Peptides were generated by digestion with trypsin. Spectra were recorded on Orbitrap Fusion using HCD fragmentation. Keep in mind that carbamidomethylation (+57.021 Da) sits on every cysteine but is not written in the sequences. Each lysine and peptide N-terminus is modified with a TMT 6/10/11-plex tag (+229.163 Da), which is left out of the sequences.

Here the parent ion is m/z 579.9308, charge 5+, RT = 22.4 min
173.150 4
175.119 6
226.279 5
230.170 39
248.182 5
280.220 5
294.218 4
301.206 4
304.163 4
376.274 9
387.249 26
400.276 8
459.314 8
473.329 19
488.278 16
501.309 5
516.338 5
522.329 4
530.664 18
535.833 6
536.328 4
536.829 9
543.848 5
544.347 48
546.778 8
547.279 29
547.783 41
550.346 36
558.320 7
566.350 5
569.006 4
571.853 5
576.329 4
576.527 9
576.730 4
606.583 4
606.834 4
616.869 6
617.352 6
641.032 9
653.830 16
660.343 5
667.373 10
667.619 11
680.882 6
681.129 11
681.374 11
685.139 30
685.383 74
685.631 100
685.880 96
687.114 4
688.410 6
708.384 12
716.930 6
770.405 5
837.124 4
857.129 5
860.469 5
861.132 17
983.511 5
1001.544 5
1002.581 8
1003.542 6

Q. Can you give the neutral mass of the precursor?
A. A neutral mass of 2894.618 Da follows from (m/z − 1.00728) × 5.

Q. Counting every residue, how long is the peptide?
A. Number of residues: 16.

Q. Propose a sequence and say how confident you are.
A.
1. KADSDSEDKGEESKPK - 99%

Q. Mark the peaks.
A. y1 +K at 376.27 | y2 +P at 473.33 | y4++ +SK at 459.31 | y7++ +GEE at 616.87 | y8+++ +K at 530.66 | y9+++ +D at 569.01 | y11+++ +SE at 641.03 | y13+++ +SD at 708.38 | y15+++ +AD at 770.41 | b1++ +K at 294.22 | b3++ +AD at 387.25 | b5++ +SD at 488.28 | b8++ +SED at 653.83 | b12+++ at 660.34 | p-H2O^5 at 576.33 | p-NH3^5 at 576.53 | intact tag at 230.17 | p-NH3^5 isotope at 576.73

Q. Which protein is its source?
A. Chromobox protein homolog 1 (CBX1, P83916), residues 86 to 101.

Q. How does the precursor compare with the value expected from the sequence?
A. Calculation gives m/z 579.9315, hence an error of -1.2 ppm.

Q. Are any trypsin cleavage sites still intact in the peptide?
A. 2, namely after K1 and K9.